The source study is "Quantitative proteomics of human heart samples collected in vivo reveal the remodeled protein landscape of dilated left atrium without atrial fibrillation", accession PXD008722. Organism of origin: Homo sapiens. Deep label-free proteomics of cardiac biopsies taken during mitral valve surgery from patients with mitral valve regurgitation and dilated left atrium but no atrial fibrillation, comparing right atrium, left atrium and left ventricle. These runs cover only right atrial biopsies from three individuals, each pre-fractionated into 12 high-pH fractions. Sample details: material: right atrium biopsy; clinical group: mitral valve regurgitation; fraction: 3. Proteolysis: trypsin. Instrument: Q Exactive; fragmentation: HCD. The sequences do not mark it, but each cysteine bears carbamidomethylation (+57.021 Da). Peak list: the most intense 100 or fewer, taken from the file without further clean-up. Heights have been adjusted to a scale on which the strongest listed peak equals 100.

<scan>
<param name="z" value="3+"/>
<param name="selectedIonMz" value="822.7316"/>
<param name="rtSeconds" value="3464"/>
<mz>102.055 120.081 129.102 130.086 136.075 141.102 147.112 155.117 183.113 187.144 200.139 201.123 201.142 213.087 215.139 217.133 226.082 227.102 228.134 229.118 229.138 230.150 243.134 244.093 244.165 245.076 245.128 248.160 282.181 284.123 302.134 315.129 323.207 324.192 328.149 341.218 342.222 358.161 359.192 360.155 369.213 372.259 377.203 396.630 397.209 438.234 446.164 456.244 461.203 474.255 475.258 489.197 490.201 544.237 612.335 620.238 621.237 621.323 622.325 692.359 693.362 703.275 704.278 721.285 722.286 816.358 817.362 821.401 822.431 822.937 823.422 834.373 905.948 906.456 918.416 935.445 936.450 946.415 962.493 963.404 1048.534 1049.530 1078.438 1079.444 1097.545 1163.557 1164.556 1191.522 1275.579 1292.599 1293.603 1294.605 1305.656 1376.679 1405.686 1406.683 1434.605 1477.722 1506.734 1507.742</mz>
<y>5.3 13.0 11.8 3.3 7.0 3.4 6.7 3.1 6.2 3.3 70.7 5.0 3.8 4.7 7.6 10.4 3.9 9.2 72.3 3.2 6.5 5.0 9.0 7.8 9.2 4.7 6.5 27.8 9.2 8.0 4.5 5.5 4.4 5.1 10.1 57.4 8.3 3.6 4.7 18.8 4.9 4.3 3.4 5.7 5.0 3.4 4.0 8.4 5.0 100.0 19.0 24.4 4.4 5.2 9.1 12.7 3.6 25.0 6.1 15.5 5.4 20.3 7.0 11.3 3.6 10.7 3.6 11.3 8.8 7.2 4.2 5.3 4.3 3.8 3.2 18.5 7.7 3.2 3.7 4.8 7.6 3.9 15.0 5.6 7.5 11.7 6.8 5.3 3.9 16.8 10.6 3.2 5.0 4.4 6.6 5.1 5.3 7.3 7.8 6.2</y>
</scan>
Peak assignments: [(147.112, "y1"), (248.160, "y2"), (377.203, "y3"), (474.255, "y4"), (621.323, "y5"), (692.359, "y6"), (935.445, "y8"), (1048.534, "y9"), (1163.557, "y10"), (1292.599, "y11"), (1405.686, "y12"), (1506.734, "y13"), (228.134, "b2"), (341.218, "b3"), (129.102, "y1-H2O"), (130.086, "y1-NH3"), (230.150, "y2-H2O"), (359.192, "y3-H2O"), (456.244, "y4-H2O"), (229.118, "y4-NH3++"), (918.416, "y8-NH3"), (1275.579, "y11-NH3"), (323.207, "b3-H2O"), (324.192, "b3-NH3"), (200.139, "a2"), (187.144, "TI-CO internal"), (215.139, "TI internal"), (217.133, "PF-CO internal"), (226.082, "NE-H2O internal"), (227.102, "PE internal"), (243.134, "IE internal"), (244.093, "NE internal"), (245.076, "DQ(deam) internal"), (245.128, "PF internal"), (315.129, "NEA internal"), (328.149, "PET internal"), (358.161, "IED internal"), (360.155, "PFD internal"), (489.197, "PFDQ(deam) internal"), (620.238, "PFDQ(deam)M internal"), (721.285, "PFDQ(deam)MT internal"), (102.055, "imm E"), (120.081, "imm F"), (201.142, "a2 isotope"), (229.138, "b2 isotope"), (342.222, "b3 isotope"), (475.258, "y4 isotope"), (490.201, "PFDQ(deam) internal isotope"), (621.237, "PFDQ(deam)M internal isotope"), (622.325, "y5 isotope"), (693.362, "y6 isotope"), (722.286, "PFDQ(deam)MT internal isotope"), (936.450, "y8 isotope"), (1049.530, "y9 isotope"), (1164.556, "y10 isotope"), (1293.603, "y11 isotope"), (1294.605, "y11 2nd isotope"), (1406.683, "y12 isotope"), (1507.742, "y13 isotope")]
Interpretation: NLIPFDQ(deam)MTIEDLNEAFPETK
Certainty: 90%
Also possible: NLIPFDQMTIEDLNEAFPETK selected as M+1 (confidence 5%)
The 1 Da shift has two readings: isotope or deamidation.
Mods: deamidation on Q7
Formula: C110H168N24O38S
Theoretical neutral mass: 2465.1672 Da
Error: +2.3 ppm
Backbone bonds with an ion: 14 of 20
Residues whose order the peaks leave open: N1-L2, P4-M8, N14-E15